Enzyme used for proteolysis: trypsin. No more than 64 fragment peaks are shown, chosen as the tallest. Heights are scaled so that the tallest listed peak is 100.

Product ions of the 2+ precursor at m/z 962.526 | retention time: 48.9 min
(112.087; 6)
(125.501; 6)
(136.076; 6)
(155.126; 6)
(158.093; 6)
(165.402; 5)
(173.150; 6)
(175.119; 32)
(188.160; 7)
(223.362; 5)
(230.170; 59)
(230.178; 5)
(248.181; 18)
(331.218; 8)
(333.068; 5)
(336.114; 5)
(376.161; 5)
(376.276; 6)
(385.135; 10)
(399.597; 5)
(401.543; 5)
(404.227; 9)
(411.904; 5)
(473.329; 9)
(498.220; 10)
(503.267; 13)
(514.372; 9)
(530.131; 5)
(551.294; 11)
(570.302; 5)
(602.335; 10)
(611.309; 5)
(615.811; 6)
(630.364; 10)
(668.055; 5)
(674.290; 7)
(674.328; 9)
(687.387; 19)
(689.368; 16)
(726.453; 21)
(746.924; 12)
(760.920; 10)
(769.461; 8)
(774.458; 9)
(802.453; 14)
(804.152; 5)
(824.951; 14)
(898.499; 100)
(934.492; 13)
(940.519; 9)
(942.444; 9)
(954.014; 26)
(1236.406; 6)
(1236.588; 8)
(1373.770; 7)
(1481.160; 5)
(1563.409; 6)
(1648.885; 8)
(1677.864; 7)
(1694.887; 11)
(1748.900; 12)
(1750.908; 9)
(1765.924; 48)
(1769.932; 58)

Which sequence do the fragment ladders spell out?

The precursor ion at m/z 962.526 carries charge 2+, so its neutral mass is 1923.037 Da.

y series, read from the C-terminus, starting from water plus a proton (19.018):
y1 175.119: +156.101 = R
y3 404.227: +229.108 = a gap that may be Q + T (this step gives no order)
y4 551.294: +147.067 = F
y? 942.444: +391.150 = residues left unassigned
y? 1236.588: +294.144 = tentatively F + F
Mass difference, last y ion to MH+: 687.46 = a gap that may be K(+229.16) + T, after taking off the terminal +229.16 (this step gives no order)

Starting from a proton (1.007), the b series reads from the N-terminus:
b1 331.218: +330.211 = T with the terminal +229.16
b? 1373.770: +1042.552 = residues left unassigned
b? 1648.885: +275.115 = a gap that may be F + Q (this step gives no order)
From the last b ion up to MH+ less water: 257.15 = a gap that may be R + T (this step gives no order)

The complement of y 1236.588 lies 357.25 from b 331.218: K(+229.16)
The complement of y 404.227 lies 128.06 from b 1648.885: Q
The complement of y 175.119 lies 101.05 from b 1648.885: T

These steps get as far as [TMT6plex]-TK[TMT6plex][294.144][391.150]FQTR, leaving the gaps open.

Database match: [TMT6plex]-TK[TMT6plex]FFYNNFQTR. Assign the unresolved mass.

- FF: calculated 294.137, observed 294.144
- YNN: calculated 391.149, observed 391.150
Its calculated mass is 1923.041 Da, and the precursor gives 1923.037.

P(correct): 99%
Peak annotations: Imm-R-NH3 (112.087), Imm-Y (136.076), y(1)-NH3 (158.093), y(1) (175.119), cleaved tag (230.170), b(1) (331.218), internal-NNF (376.161), y(3) (404.227), y(4) (551.294), b(6)++ (630.364), b(7)++ (687.387), b(8)++ (760.920), b(9)++ (824.951), y(7) (942.444), precursor-NH3++ (954.014), y(9) (1236.588), b(7) (1373.770), b(9) (1648.885)